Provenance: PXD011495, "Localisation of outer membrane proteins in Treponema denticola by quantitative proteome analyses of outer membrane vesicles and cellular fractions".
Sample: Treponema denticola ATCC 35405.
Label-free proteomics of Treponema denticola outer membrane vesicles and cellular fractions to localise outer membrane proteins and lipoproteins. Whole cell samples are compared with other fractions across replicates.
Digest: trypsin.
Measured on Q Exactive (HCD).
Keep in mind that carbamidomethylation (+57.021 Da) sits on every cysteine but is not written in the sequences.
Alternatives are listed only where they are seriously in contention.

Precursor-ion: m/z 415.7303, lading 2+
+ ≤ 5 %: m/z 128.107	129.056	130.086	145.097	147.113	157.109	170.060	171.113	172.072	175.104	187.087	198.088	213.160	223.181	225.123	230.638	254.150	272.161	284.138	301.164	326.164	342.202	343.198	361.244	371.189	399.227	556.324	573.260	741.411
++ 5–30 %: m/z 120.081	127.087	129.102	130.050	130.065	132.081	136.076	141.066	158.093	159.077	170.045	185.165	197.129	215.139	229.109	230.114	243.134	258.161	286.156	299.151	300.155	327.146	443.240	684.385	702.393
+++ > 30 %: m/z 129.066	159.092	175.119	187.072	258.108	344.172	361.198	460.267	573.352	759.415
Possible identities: {"AGEIVWR": "99%"}
Molecular formula: C38H59N11O10 | Precursor error: +1.7 ppm | Share of listed intensity explained: 81% | Species: Treponema denticola | Measured neutral mass: 829.446 Da | Stretches of unproven order: none
Marked peaks:
b2: 129.066
y1-H2O: 157.109
y1-NH3: 158.093
internal GE-CO: 159.077
immonium W: 159.092
y1: 175.119
internal IV-CO: 185.165
internal GE: 187.072
internal IV: 213.160
internal EI-CO: 215.139
internal EI-H2O: 225.123
a3: 230.114
internal EI: 243.134
b3: 258.108
internal VW-CO: 258.161
internal VW: 286.156
internal GEI: 300.155
internal EIV: 342.202
a4: 343.198
y2-NH3: 344.172
y2: 361.198
b4: 371.189
internal GEIV: 399.227
y3-NH3: 443.240
y3: 460.267
y4-NH3: 556.324
y4: 573.352
y5-H2O: 684.385
y5: 702.393
y6-H2O: 741.411
y6: 759.415